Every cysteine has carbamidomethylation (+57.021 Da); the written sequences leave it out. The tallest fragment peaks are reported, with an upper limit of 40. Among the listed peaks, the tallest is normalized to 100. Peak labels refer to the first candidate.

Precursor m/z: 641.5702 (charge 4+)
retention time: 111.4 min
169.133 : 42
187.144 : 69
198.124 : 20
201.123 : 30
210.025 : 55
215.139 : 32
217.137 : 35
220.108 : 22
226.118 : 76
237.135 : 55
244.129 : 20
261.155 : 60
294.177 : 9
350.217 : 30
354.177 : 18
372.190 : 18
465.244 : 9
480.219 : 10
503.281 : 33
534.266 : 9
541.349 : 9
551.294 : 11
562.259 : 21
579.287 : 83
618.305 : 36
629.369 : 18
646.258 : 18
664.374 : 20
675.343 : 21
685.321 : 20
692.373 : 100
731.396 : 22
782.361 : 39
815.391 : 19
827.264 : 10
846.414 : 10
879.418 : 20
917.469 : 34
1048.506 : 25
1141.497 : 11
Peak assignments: 261.155 [y2], 503.281 [y4], 618.305 [y5], 731.396 [y6], 846.414 [y7], 1048.506 [y9], 237.135 [b2], 350.217 [b3], 465.244 [b4], 579.287 [b5], 692.373 [b6], 917.469 [b8], 244.129 [y2-17], 372.190 [y3-18], 879.418 [y15-17^2], 562.259 [b5-17], 675.343 [b6-17], 815.391 [b14-17^2], 551.294 [a5], 664.374 [a6], 198.124 [int. PQ-28], 226.118 [int. PQ], 354.177 [int. PQQ], 480.219 [int. HLDN]
Top candidate: VHLDNLPQQVSHFMADIDLENK
Match confidence: secure, 99%
Mods: none; Molecular formula: C112H175N31O36S; Monoisotopic mass: 2562.2537 Da; Precursor error: -0.8 ppm; Matched intensity: 64%; Cleavages seen: 12 of 21; Protein match: Apolipoprotein B-100 (apoba, A0A1S3SQ44); Protein positions: 2058-2079; Precursor neutral mass: 2562.252 Da; Residues the ladder does not order: V1-H2, P7-Q8, Q9-F13, M14-A15, L19-E20, N21-K22

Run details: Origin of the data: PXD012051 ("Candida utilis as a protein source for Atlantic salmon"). The sample was sourced from Salmo salar. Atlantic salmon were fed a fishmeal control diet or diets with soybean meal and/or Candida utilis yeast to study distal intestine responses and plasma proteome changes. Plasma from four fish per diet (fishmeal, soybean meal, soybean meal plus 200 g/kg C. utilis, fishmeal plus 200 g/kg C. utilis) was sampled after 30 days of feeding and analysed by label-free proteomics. The sample: material: blood plasma. Peptides were produced with trypsin as the protease. Acquisition instrument: Q Exactive.